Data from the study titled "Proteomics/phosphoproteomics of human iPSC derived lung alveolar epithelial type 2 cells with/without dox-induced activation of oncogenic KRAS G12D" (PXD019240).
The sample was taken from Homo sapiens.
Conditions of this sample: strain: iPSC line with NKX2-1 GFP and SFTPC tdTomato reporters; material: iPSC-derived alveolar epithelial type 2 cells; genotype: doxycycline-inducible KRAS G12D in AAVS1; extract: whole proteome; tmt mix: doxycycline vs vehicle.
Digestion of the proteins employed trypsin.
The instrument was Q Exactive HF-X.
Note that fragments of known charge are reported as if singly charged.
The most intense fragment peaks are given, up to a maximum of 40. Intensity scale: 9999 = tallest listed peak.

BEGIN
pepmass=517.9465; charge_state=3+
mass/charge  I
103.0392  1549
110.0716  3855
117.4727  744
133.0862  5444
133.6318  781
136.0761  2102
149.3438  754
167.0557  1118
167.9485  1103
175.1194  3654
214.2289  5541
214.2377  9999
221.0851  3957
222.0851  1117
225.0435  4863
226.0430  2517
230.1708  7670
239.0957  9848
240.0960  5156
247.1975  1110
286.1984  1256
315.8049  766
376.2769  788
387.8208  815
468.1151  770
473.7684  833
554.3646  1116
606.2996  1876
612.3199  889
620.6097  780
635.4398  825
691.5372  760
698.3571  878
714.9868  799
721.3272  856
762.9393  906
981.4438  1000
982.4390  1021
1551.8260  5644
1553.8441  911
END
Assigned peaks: intact tag = 230.1708, prec = 1551.8260, y(1) = 175.1194, immonium Y = 136.0761, y(5) = 606.2996, b(3)²⁺ = 286.1984, b(3)-NH3 = 554.3646, y(8) isotope = 982.4390, y(8) = 981.4438, b(8)²⁺ = 612.3199, y(6) = 721.3272, b(6)²⁺ = 473.7684
Sequence: (tmt)-KGRPYDYNGPR
Confidence in the match: 65%
Alternative assignments: K(tmt)GRPYDYNGPR (10%); anything else (25%)
The peaks do not settle the modification site.